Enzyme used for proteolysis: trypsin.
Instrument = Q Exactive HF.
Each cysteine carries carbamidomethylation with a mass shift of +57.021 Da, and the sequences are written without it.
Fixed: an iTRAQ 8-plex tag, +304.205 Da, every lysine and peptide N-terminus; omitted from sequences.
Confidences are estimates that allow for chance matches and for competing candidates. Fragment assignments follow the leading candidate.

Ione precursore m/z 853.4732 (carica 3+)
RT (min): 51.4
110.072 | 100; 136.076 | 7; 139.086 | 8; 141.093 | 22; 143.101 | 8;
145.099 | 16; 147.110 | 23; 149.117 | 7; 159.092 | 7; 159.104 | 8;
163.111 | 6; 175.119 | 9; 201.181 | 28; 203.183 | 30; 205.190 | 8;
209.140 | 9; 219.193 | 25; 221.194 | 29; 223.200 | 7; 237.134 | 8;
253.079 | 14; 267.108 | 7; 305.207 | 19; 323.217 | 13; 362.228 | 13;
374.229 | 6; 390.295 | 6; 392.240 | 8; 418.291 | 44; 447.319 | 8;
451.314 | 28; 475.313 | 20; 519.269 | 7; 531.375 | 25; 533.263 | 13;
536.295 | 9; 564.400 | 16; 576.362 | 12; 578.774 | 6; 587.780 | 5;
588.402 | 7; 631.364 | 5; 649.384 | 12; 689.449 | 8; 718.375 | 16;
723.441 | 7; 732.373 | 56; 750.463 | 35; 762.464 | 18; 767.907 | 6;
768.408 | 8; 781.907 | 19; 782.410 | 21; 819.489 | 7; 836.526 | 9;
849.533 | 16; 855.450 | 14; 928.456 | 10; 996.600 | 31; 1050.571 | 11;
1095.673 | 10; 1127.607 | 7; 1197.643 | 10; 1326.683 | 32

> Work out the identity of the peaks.
451.314 -> y(1) +K, 564.400 -> y(2) +L, 750.463 -> y(4) +GE, 849.533 -> y(5) +V, 996.600 -> y(6) +F, 1095.673 -> y(7) +V, 392.240 -> b(1) +S, 536.295 -> b(3) +GS, 649.384 -> b(4) +I, 762.464 -> b(5) +L, 819.489 -> b(6) +G, 1050.571 -> b(9) +SSG, 1197.643 -> b(10) +F, 1326.683 -> b(11) +E, 732.373 -> b(12)++ +H, 781.907 -> b(13)++ +V, 855.450 -> b(14)++ +F, 631.364 -> b(4)-H2O, 209.140 -> int HV-CO, 237.134 -> int HV, 267.108 -> int EH, 110.072 -> immonium H, 782.410 -> b(13)++ iso1

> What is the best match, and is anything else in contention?
SGSILGSSGFEHVFVGELK - high, 99%

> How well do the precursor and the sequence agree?
The calculated m/z comes out at 853.4740, for an error of -0.9 ppm.

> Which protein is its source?
Endoribonuclease-like protein (C7M84_014468, A0A423STG6), residues 226 to 244 (not unique: other genes encoding it, 1).

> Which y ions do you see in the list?
y1, y2, y4, y5, y6 and y7.

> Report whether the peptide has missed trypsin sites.
Zero.